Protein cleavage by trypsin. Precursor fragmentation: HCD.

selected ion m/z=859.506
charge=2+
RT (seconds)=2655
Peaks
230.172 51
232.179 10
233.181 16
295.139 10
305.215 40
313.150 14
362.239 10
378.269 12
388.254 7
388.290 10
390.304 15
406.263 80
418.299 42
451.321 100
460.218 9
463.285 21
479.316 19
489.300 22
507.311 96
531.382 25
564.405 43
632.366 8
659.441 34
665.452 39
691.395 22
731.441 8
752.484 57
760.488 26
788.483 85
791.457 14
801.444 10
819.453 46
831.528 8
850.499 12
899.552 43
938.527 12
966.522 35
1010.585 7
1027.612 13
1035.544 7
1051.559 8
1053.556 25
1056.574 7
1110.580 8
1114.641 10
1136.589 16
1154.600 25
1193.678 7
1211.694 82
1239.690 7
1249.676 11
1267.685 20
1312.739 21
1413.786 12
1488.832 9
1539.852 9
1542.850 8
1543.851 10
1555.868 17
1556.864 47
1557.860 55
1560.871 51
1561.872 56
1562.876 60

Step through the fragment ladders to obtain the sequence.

A precursor at m/z 859.506 with charge 2+ means a neutral mass of 1716.997 Da.

We read the y series from the C-terminus, starting from water plus a proton (19.018):
y1 451.321: +432.303 = K(+304.21)
y2 564.405: +113.084 = L/I
y3 665.452: +101.047 = T
y4 752.484: +87.032 = S
y5 899.552: +147.068 = F
y6 1027.612: +128.060 = Q
y7 1114.641: +87.029 = S
y8 1211.694: +97.053 = P
y9 1312.739: +101.045 = T
The whole peptide (MH+) lies 405.27 above the last y ion, matching T with the terminal +304.21

Reading the b ions from the N-terminus, with a proton (1.007) as the start:
b1 406.263: +405.256 = T with the terminal +304.21
b2 507.311: +101.048 = T
b4 691.395: +184.084 = a gap, perhaps P + S
b5 819.453: +128.058 = Q
b6 966.522: +147.069 = F
b7 1053.556: +87.034 = S
b8 1154.600: +101.044 = T
b9 1267.685: +113.085 = L/I
Gap between the last b ion and the whole peptide (MH+, less water): 432.31 = K(+304.21)

Answer: the peptide is (+304.21)-TTPSQFSTLK(+304.21), with calculated mass 1716.991 Da. The mass differences alone cannot distinguish L from I.

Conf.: high
Matched peaks:
295.14  int PSQ-H2O
305.22  intact tag
313.15  int PSQ
378.27  a1
406.26  b1
451.32  y1
460.22  int PSQF
479.32  a2
489.30  b2-H2O
507.31  b2
564.41  y2
665.45  y3
691.40  b4
752.48  y4
791.46  a5
801.44  b5-H2O
819.45  b5
850.50  p-H2O(2+)
899.55  y5
938.53  a6
966.52  b6
1010.59  y6-NH3
1027.61  y6
1035.54  b7-H2O
1053.56  b7
1114.64  y7
1136.59  b8-H2O
1154.60  b8
1193.68  y8-H2O
1211.69  y8
1239.69  a9
1249.68  b9-H2O
1267.69  b9
1312.74  y9